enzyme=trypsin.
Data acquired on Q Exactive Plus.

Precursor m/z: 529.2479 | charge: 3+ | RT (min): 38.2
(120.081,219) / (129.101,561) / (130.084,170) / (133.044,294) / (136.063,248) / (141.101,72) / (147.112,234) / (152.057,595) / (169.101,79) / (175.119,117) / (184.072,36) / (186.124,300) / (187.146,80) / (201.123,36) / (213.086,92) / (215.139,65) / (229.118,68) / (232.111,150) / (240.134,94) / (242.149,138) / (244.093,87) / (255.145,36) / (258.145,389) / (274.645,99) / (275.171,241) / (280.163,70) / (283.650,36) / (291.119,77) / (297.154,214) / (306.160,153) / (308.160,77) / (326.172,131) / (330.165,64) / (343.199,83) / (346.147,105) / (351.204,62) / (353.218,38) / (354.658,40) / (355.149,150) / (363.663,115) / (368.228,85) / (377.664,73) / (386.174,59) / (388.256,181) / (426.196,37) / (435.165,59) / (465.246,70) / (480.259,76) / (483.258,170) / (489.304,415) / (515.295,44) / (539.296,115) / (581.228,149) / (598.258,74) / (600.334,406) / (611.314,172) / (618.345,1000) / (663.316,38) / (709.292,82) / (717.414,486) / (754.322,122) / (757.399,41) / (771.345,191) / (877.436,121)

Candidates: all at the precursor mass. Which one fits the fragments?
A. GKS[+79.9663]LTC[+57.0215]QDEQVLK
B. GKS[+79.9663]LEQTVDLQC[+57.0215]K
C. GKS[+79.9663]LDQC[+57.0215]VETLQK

C fits best. Matching the b and y ions to the spectrum gives 2 for A, 4 for B and 13 for C.

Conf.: 0.99
Annotation: y1-H2O+ (129.101); y1-NH3+ (130.084); C(cam) immonium (133.044); y1+ (147.112); b2+ (186.124); int TL-CO (187.146); int LD-CO (201.123); int TL (215.139); int LD (229.118); int LQ (242.149); int DQ (244.093); b3-H3PO4+ (255.145); y2-NH3+ (258.145); y2+ (275.171); b5++ (291.119); b6-H3PO4++ (306.160); int VET (330.165); int TLQ (343.199); b6-H2O++ (346.147); b6++ (355.149); b4-H3PO4+ (368.228); b7-H3PO4++ (386.174); y3+ (388.256); b7++ (435.165); b5-H3PO4+ (483.258); y4+ (489.304); b5+ (581.228); y5-H2O+ (600.334); b6-H3PO4+ (611.314); y5+ (618.345); b6+ (709.292); y6+ (717.414); b7-H3PO4+ (771.345); y7+ (877.436)